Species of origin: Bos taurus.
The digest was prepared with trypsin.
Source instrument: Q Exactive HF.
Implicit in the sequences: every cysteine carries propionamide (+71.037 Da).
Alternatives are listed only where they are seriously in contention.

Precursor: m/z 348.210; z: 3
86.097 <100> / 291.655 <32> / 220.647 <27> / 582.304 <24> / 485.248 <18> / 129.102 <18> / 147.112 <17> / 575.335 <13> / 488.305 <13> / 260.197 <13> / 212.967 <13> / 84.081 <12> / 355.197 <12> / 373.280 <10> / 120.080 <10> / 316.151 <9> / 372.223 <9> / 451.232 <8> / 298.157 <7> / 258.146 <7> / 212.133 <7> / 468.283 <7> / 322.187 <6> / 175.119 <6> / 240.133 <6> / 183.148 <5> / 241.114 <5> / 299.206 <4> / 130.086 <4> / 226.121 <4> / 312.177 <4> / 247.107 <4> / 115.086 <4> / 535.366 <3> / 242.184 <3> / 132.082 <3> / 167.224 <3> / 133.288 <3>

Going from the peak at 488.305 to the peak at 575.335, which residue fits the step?
Between the peaks lies a gap of 87.030, matching serine (S), for which the residue mass is 87.032.

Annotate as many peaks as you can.
84.081: K-NH3 immonium
86.097: L/I immonium
129.102: y1-H2O
130.086: y1-NH3
147.112: y1
240.133: b2-H2O
241.114: b2-NH3
242.184: y2-H2O
258.146: b2
260.197: y2
316.151: internal-ISD
355.197: b3
373.280: y3
468.283: b4
488.305: y4
575.335: y5

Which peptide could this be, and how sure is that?
  KEPISDILK | 0.99

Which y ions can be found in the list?
y1, y2, y3, y4 and y5.

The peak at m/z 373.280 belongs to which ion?
m/z 373.280 is y3: the last 3 residues (ILK), charge 1+.